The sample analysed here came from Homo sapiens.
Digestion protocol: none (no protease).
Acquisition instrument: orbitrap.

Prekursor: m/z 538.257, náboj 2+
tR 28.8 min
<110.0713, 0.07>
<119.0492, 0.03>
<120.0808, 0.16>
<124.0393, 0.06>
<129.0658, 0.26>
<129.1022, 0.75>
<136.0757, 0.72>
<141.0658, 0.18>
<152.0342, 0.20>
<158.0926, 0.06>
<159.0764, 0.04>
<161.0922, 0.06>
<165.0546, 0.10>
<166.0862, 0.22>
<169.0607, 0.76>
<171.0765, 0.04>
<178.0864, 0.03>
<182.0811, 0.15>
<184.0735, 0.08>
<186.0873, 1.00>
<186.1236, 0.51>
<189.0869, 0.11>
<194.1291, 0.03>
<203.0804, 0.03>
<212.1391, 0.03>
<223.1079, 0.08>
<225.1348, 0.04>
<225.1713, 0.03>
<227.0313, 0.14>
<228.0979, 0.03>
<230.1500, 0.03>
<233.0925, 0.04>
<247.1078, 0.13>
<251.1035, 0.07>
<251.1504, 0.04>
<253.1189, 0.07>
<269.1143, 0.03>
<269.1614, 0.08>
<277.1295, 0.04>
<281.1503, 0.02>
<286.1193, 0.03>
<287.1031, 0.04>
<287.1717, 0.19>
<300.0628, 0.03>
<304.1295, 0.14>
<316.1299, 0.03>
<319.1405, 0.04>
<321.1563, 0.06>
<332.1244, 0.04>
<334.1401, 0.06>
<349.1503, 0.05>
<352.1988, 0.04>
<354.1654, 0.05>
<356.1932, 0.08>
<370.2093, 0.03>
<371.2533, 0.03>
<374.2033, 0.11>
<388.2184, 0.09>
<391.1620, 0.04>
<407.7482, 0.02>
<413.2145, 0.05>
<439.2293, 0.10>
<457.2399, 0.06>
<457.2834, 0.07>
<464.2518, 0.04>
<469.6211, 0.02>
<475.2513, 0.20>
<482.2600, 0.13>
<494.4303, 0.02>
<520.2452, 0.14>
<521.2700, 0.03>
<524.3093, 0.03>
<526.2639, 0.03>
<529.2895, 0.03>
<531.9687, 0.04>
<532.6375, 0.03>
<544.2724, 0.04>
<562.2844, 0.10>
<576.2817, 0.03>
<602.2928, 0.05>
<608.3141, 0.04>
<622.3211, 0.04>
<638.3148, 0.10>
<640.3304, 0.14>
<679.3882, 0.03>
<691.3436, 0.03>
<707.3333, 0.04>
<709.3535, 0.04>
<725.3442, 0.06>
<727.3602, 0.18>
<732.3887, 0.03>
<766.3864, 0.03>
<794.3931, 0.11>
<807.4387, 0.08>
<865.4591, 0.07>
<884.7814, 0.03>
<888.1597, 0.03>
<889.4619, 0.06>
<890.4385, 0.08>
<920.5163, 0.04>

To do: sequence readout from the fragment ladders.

The precursor ion at m/z 538.257 carries charge 2+, so its neutral mass is 1074.499 Da.

The y ladder begins at 19.018 (water plus a proton) and is read from the C-terminus:
y1 166.0862: +147.0684 = F
y2 253.1189: +87.0327 = S
y3 354.1654: +101.0465 = T
y4 482.2600: +128.0946 = K
y6 640.3304: +158.0704 = maybe A + S, or G + T; order not shown
y7 727.3602: +87.0298 = S
End of the y ladder to MH+: 348.15 = a gap, left open

b series, N-terminal residue first, counted from a proton (1.007):
b2 186.0873: +185.0800 = maybe A + N, or G + Q; order not shown
b3 349.1503: +163.0630 = Y

Reading, N- to C-terminus: (185.0800 Da)YS(158.0704 Da)KTSF (unresolved stretches are given as masses).

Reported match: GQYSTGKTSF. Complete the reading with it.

- GQ: calculated 185.080, observed 185.0800
- TG: calculated 158.069, observed 158.0704
Calculated mass 1074.498 Da; observed 1074.499 Da.

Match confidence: high
Ion assignments:
- y1, 166.0862
- y2, 253.1189
- y3, 354.1654
- y4, 482.2600
- y6, 640.3304
- y7, 727.3602
- b2, 186.0873
- b3, 349.1503
- y4-18, 464.2518
- y5-18, 521.2700
- y6-18, 622.3211
- y7-18, 709.3535
- b2-17, 169.0607
- b3-17, 332.1244
- a2, 158.0926
- a3, 321.1563
- internal TGK-18, 269.1614
- internal TGK, 287.1717
- internal STGK, 374.2033
- internal TGKT, 388.2184
- Imm-F, 120.0808
- Imm-Y, 136.0757